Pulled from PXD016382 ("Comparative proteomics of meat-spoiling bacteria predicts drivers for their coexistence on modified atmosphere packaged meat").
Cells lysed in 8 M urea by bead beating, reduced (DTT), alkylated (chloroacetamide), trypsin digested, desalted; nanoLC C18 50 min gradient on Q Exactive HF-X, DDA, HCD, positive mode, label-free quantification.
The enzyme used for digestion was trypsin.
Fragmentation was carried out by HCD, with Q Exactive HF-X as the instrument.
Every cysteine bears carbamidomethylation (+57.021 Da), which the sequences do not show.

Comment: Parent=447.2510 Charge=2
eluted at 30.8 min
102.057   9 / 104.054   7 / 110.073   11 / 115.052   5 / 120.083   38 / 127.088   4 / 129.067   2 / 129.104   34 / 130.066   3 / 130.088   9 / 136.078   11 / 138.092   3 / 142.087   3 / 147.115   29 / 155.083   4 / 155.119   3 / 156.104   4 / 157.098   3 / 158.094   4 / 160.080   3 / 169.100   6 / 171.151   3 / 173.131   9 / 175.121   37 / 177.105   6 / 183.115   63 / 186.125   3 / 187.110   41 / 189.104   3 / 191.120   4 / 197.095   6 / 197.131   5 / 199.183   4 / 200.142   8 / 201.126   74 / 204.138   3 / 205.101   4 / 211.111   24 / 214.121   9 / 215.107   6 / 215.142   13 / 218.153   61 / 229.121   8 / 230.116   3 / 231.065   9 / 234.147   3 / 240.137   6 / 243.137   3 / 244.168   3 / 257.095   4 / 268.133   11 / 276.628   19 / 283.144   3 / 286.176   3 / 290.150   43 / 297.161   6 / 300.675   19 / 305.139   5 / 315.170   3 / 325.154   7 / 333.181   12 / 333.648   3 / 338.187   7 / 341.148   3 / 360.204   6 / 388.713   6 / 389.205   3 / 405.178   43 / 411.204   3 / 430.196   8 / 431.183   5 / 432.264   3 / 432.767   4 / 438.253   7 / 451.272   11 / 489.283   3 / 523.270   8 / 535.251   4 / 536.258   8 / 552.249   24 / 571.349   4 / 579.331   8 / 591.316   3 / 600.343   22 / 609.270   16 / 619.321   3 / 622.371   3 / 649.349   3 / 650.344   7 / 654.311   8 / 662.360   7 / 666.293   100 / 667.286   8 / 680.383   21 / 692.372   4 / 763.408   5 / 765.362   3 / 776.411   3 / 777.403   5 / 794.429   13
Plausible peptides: {"VNTQIYR": "good, 90%"}
Molecular formula: C39H64N12O12; Monoisotopic mass: 892.4767 Da; Precursor mass error: +12.1 ppm; Share of listed intensity explained: 13%; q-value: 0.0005; Protein match: Multidrug resistance ABC transporter ATP-binding and permease protein (RAK27_04810, A0AAW9JRP8); Residues: 181-187; Protein's organism: Carnobacterium maltaromaticum; Order not fixed by the main ion series: none
Assignments: 175.12 = y1, 680.38 = y5, 794.43 = y6, 136.08 = imm(Y), 451.27 = y3, 214.12 = b2, 579.33 = y4, 338.19 = y2, 388.71 = y6-H2O++, 197.10 = b2-NH3, 297.16 = b3-H2O, 777.40 = y6-NH3, 158.09 = y1-NH3, 389.21 = y6-NH3++, 186.13 = a2, 776.41 = y6-H2O, 315.17 = b3